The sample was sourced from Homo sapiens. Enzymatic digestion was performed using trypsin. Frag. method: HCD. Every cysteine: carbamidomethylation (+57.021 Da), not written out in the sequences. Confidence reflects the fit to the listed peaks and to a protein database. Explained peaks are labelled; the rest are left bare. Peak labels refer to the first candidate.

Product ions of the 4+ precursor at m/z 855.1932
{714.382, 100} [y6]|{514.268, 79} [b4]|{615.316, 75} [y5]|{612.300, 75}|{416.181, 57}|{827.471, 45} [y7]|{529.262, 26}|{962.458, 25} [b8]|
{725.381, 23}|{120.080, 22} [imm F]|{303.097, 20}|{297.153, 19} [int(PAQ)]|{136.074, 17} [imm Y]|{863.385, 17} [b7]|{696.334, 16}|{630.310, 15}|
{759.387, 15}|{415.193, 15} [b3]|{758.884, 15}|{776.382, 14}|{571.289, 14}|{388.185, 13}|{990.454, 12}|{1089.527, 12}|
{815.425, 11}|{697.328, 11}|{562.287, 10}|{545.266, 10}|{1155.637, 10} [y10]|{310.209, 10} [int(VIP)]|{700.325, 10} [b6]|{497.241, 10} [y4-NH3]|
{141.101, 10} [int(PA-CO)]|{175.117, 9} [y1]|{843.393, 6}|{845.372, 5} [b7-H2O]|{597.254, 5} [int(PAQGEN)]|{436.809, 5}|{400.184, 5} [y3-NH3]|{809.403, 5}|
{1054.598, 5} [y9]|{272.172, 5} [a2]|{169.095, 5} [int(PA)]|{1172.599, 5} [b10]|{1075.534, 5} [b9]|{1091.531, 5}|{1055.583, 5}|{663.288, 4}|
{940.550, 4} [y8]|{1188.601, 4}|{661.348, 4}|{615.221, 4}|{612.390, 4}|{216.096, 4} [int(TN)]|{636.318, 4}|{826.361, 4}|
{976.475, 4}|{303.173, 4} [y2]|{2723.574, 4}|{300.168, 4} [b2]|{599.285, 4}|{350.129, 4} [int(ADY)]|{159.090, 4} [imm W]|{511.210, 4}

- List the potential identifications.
  IWDVADYVIPAQGENVFFVVTNLIVTPNQR, very high

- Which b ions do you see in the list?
  b2, b3, b4, b6, b7, b8, b9 and b10.

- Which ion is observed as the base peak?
  mz=714.382; ion=y6; description=the last 6 residues (VTPNQR), charge 1+

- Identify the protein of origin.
  P2X purinoceptor 5 (P2RX5, Q93086), residues 85 to 114.